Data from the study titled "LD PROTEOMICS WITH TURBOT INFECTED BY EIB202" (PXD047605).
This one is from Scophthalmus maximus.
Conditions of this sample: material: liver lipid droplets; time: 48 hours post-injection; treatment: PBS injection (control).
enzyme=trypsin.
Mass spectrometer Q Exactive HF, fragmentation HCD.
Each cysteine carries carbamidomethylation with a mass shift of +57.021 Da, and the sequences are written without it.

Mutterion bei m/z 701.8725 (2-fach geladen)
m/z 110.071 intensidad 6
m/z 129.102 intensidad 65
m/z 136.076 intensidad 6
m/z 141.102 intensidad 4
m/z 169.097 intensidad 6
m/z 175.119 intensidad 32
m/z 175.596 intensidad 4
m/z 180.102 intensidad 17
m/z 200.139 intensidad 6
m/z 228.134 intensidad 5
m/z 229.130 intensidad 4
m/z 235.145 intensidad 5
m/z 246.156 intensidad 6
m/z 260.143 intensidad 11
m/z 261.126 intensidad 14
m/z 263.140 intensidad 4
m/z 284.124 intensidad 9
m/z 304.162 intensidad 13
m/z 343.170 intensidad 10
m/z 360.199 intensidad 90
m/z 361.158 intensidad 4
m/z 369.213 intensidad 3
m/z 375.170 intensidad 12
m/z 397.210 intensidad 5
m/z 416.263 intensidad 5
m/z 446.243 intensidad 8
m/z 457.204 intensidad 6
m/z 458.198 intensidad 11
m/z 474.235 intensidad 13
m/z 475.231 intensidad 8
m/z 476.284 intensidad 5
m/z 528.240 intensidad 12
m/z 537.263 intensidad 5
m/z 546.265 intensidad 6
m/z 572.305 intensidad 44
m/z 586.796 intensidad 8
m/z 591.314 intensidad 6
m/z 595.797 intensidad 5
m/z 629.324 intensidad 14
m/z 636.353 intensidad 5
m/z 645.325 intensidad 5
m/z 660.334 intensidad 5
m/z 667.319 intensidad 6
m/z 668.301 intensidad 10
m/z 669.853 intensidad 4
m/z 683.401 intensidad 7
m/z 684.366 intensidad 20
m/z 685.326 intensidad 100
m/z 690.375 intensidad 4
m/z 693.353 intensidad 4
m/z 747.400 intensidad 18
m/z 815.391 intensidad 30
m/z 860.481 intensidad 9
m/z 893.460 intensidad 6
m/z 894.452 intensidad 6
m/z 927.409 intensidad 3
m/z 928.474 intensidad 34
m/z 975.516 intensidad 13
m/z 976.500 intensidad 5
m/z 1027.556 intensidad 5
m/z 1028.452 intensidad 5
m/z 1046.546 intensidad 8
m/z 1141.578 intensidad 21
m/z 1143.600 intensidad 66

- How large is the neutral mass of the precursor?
  The neutral mass is 1401.730 Da, from (m/z − 1.00728) × 2.

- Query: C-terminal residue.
  It is arginine (R).

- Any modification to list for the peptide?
  Nope.

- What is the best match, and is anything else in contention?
  MKPADLGVDLTSR
Confidence: 99%

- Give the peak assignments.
    175.119 y1 +R
  476.284 y4 +LTS
  591.314 y5 +D
  690.375 y6 +V
  747.400 y7 +G
  860.481 y8 +L
  975.516 y9 +D
  1046.546 y10 +A
  1143.600 y11 +P
  572.305 y11²⁺
  636.353 y12²⁺ +K
  260.143 b2 +MK
  1141.578 b11
  693.353 prec-NH3²⁺
  284.124 PAD internal
  397.210 PADL internal

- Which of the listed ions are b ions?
  b2 and b11.